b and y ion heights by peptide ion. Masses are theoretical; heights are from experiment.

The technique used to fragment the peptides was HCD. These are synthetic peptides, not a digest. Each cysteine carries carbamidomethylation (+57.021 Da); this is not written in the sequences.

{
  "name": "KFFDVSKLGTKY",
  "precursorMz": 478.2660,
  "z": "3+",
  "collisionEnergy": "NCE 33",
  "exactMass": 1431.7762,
  "data": [[182.081,100,"y1+"],[276.171,17,"b2+"],[291.168,4,"y5++"],[310.176,43,"y2+"],[355.216,9,"y6++"],[398.732,9,"y7++"],[411.224,13,"y3+"],[423.239,17,"b3+"],[448.266,17,"y8++"],[468.245,83,"y4+"],[483.276,4,"b8++"],[505.779,13,"y9++"],[538.266,48,"b4+"],[579.314,35,"y10++"],[581.329,78,"y5+"],[626.358,13,"b11++"],[637.334,26,"b5+"],[652.848,26,"y11++"],[709.424,26,"y6+"],[724.366,22,"b6+"],[796.456,52,"y7+"],[852.461,13,"b7+"],[895.525,22,"y8+"],[1010.552,39,"y9+"]]
}

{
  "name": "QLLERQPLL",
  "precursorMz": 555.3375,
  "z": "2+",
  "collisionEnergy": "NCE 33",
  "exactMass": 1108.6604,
  "data": [[132.102,12,"y1+"],[242.150,13,"b2+"],[245.186,4,"y2+"],[320.692,4,"b5++"],[342.239,14,"y3+"],[355.234,7,"b3+"],[384.722,8,"b6++"],[433.248,4,"b7++"],[489.790,10,"b8++"],[626.398,16,"y5+"],[640.378,25,"b5+"],[755.441,40,"y6+"],[768.436,17,"b6+"],[868.525,100,"y7+"],[978.573,3,"b8+"],[981.609,13,"y8+"]]
}

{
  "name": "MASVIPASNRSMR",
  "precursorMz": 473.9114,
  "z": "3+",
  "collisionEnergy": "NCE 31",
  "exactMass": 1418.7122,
  "data": [[175.119,9,"y1+"],[203.085,12,"b2+"],[290.117,4,"b3+"],[389.185,1,"b4+"],[411.206,1,"y7++"],[459.732,56,"y8++"],[516.274,29,"y9++"],[565.809,15,"y10++"],[609.325,100,"y11++"],[644.843,55,"y12++"],[918.457,7,"y8+"]]
}

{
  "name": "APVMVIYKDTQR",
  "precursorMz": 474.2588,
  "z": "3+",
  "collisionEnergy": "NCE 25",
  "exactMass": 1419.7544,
  "data": [[169.097,17,"b2+"],[268.166,5,"b3+"],[404.225,7,"y3+"],[405.709,5,"y6++"],[462.251,10,"y7++"],[511.785,22,"y8++"],[519.252,15,"y4+"],[577.305,68,"y9++"],[626.840,100,"y10++"],[647.347,10,"y5+"],[675.366,49,"y11++"],[810.410,12,"y6+"],[923.495,7,"y7+"],[1022.563,2,"y8+"]]
}

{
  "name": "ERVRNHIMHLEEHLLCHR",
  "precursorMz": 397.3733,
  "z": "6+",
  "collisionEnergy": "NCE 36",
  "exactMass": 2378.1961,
  "data": [[156.593,6,"y2++"],[175.119,100,"y1+"],[271.164,22,"b4++"],[279.150,6,"y6+++"],[286.151,8,"b2+"],[312.178,40,"y2+"],[328.185,39,"b5++"],[396.715,85,"b6++"],[418.221,5,"y6++"],[453.257,30,"b7++"],[472.209,78,"y3+"],[518.777,41,"b8++"],[585.293,85,"y4+"],[587.307,51,"b9++"],[655.363,19,"b5+"],[698.377,43,"y5+"],[708.370,15,"b11++"],[772.891,5,"b12++"],[792.422,7,"b6+"]]
}

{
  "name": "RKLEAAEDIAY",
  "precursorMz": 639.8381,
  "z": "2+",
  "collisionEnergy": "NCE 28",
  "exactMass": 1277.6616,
  "data": [[182.081,21,"y1+"],[253.118,26,"y2+"],[335.206,2,"b6++"],[366.202,2,"y3+"],[398.287,2,"b3+"],[399.727,6,"b7++"],[457.241,100,"b8++"],[513.783,38,"b9++"],[527.330,5,"b4+"],[549.301,22,"b10++"],[598.367,8,"b5+"],[669.404,9,"b6+"],[798.447,10,"b7+"],[913.474,52,"b8+"],[1026.558,28,"b9+"],[1097.595,15,"b10+"]]
}

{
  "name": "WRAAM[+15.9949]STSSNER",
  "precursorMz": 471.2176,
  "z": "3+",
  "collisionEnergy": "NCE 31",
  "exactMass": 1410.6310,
  "data": [[175.119,11,"y1+"],[243.135,7,"b4++"],[253.122,1,"y4++"],[296.638,3,"y5++"],[304.162,3,"y2+"],[316.652,14,"b5++"],[343.188,4,"b2+"],[360.168,3,"b6++"],[410.692,1,"b7++"],[414.225,2,"b3+"],[418.204,15,"y3+"],[454.208,1,"b8++"],[485.262,34,"b4+"],[505.237,44,"y4+"],[592.269,100,"y5+"],[613.283,3,"y11++"],[632.297,23,"b5+"],[693.316,17,"y6+"],[719.329,8,"b6+"],[780.348,18,"y7+"],[820.377,2,"b7+"],[907.409,1,"b8+"]]
}